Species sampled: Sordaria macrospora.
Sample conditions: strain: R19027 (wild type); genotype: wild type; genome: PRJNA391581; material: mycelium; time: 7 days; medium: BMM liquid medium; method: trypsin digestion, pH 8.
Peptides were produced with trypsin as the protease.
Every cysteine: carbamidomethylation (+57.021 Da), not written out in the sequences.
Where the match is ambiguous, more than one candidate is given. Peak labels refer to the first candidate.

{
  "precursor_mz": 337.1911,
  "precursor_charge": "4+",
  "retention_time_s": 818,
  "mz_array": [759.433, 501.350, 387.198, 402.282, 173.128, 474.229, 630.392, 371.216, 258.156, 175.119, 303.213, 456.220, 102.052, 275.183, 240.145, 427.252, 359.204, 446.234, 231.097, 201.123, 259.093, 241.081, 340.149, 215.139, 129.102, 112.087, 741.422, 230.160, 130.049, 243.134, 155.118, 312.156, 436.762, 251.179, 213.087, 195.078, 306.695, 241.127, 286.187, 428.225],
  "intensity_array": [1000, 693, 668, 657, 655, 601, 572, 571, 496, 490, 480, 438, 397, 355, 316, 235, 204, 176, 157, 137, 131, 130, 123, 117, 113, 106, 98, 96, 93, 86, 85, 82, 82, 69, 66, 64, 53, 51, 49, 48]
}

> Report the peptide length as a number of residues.
The peptide is 11 residues long.

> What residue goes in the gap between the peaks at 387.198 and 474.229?
Measured gap 87.031 versus residue mass 87.032: a match to serine (S).

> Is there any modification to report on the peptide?
No, none to report.

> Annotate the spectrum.
y1	175.12
y2	303.21
y3	402.28
y4	501.35
y4(2+)	251.18
y5	630.39
y6	759.43
y7(2+)	436.76
b2	258.16
b3	387.20
b4	474.23
y2-17	286.19
y5-18(2+)	306.70
y6-18	741.42
y6-18(2+)	371.22
b2-18	240.15
b2-17	241.13
b4-18	456.22
a2	230.16
a3	359.20
a4	446.23
internal SI-28	173.13
internal SI	201.12
internal TE-18	213.09
internal IE-28	215.14
internal TE	231.10
internal EE-18	241.08
internal IE	243.13
internal EE	259.09
imm. R-17	112.09

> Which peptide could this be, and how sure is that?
{"RTESIEEVVKR": "secure"}